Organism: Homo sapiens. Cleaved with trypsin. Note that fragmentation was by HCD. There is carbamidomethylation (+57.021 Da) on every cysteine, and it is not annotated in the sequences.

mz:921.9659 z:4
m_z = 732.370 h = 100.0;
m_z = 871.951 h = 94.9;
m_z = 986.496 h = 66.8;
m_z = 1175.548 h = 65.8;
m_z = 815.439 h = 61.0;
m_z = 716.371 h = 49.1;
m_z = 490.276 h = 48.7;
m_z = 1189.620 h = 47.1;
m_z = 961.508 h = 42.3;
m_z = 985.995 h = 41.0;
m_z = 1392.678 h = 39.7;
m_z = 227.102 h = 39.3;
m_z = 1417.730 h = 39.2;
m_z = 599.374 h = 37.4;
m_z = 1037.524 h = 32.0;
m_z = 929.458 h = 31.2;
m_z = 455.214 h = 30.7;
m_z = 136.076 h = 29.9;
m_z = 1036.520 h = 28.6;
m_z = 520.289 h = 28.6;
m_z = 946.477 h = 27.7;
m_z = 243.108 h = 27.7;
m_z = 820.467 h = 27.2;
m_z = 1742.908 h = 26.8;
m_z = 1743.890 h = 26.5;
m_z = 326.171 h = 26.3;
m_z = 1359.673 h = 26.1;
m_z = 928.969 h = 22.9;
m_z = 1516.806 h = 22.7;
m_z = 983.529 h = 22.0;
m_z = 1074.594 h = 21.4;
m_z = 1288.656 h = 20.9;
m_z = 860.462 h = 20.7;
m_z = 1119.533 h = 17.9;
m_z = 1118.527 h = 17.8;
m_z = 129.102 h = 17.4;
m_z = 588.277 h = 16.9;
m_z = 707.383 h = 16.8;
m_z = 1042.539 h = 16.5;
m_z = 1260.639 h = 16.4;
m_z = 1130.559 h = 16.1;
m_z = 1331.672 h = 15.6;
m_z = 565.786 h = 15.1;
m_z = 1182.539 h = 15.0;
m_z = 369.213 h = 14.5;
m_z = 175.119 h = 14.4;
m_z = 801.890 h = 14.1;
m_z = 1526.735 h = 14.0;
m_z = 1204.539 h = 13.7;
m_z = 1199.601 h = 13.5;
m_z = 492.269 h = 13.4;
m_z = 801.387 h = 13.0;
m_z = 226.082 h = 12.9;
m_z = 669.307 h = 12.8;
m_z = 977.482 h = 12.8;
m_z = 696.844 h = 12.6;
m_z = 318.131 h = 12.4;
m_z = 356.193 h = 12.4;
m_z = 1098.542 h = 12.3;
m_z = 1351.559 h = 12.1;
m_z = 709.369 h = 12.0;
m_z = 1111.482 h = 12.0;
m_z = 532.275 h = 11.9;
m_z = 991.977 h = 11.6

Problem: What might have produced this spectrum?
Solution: GRYLPEVMGDGLANQINNPEVEVDITKPDMTIR - confident, 99%

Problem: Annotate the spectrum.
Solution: 136.076 = immonium Y; 175.119 = y1; 227.102 = internal PE; 243.108 = internal NQ; 326.171 = internal PEV; 356.193 = internal NQI; 455.214 = internal PEVE; 490.276 = b4; 520.289 = y4; 588.277 = b11^2; 669.307 = internal PEVEVD; 709.369 = y12^2; 716.371 = b6; 732.370 = y6; 801.387 = b15^2; 801.890 = b15^2 isotope; 815.439 = b7; 860.462 = y7; 871.951 = y15^2; 928.969 = y16^2; 929.458 = b8-NH3; 946.477 = b8; 961.508 = y8; 977.482 = y17-NH3^2; 985.995 = y17^2; 986.496 = y17^2 isotope; 1042.539 = y18^2; 1074.594 = y9; 1118.527 = b10; 1119.533 = b10 isotope; 1175.548 = b11; 1189.620 = y10; 1331.672 = a13; 1359.673 = b13; 1417.730 = y12; 1516.806 = y13; 1742.908 = y15

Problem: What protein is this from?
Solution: Glypican-1 (GPC1, P35052), residues 422 to 454.

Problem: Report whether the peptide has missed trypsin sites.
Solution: Uncut after R2; total 1.

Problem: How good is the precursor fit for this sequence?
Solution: The calculated m/z is 921.9645, so the error is +1.6 ppm.